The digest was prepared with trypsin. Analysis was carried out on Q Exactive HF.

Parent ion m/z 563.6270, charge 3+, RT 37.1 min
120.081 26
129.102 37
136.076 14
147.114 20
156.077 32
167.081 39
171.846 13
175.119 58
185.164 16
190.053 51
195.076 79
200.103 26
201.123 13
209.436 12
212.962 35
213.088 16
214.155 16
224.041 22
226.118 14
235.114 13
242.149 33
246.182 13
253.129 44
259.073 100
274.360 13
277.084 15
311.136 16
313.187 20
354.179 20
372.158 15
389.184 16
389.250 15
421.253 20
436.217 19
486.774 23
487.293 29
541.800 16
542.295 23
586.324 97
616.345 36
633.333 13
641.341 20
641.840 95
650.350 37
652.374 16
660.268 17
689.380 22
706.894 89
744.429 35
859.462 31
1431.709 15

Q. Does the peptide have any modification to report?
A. Yes: oxidation on M2.

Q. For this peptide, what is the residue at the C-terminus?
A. Arginine (R).

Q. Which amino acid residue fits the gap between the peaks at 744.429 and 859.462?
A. Observed difference: 115.033. Matching residue: aspartate (D). Residue mass: 115.027.

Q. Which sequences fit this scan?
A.
* EM[Oxidation]LQAQLDKEAQIR (99%)

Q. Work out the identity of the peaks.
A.
y1 175.119
int. QA 200.103
b2-64 213.088
int. LQ-28 214.155
int. LQ 242.149
b2-18 259.073
b2 277.084
int. LQA 313.187
b3-18 372.158
int. M[Oxidation]LQ 389.184
y8(2+) 486.774
y4 487.293
y9-18(2+) 541.800
y9-17(2+) 542.295
y10(2+) 586.324
y5 616.345
y11-18(2+) 641.341
y11-17(2+) 641.840
y11(2+) 650.350
y12(2+) 706.894
y6 744.429
y7 859.462